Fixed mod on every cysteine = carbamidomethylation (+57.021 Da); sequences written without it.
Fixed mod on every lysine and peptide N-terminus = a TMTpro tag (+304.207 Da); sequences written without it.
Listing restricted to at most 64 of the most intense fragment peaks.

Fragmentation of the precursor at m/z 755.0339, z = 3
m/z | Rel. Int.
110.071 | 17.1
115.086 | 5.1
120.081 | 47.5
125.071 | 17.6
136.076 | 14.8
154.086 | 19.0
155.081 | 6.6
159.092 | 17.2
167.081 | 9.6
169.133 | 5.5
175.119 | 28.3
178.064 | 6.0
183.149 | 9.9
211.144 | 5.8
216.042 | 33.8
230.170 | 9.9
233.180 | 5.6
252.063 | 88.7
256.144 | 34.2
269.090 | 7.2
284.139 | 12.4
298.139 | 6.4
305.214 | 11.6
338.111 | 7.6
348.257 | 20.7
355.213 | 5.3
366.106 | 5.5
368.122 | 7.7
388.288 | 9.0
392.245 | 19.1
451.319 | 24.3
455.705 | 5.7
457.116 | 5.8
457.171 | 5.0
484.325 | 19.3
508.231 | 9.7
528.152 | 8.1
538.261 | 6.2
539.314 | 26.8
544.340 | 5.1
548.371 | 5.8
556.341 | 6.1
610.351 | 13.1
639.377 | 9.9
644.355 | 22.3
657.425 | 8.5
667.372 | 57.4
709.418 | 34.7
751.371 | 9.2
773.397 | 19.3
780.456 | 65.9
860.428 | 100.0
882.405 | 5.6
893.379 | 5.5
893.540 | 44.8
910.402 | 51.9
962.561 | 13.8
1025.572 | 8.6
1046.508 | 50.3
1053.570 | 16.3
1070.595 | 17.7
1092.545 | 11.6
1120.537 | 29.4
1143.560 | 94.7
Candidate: SFQY[+79.9663]PLPWSECPVIR
Probability correct: 0.99
Mods: phosphorylation on Y4
Elemental formula: C96[13C]7H153N22[15N]2O29PS
Explained intensity: 56%
Backbone bonds with an ion: 11 of 14
Measured neutral mass: 2262.080 Da
Residues whose order the peaks leave open: P5-L6, P12-I14
Fragment matches: F immonium (120.081), Y immonium (136.076), W immonium (159.092), y1 (175.119), int PL-28 (183.149), int PL (211.144), Y(ph) immonium (216.042), int PW-28 (256.144), int PW (284.139), tag ion (305.214), b1 (392.245), y4 (484.325), b2 (539.314), a3 (639.377), y5 (644.355), b3 (667.372), y6 (773.397), y7 (860.428), a4 (882.405), b4-17 (893.379), b4 (910.402), y8 (1046.508), a6 (1092.545), b6 (1120.537), y9 (1143.560)

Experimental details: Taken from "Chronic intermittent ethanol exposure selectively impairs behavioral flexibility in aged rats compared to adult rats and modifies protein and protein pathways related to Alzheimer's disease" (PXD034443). Species sampled: Rattus norvegicus. The sample: material: hippocampus; time: aged (70 weeks old at start); extract: phosphopeptide enrichment; tmt mix: ethanol gavage and water gavage rats; fraction: 5. Protein digestion was performed with trypsin. Spectra from Q Exactive HF.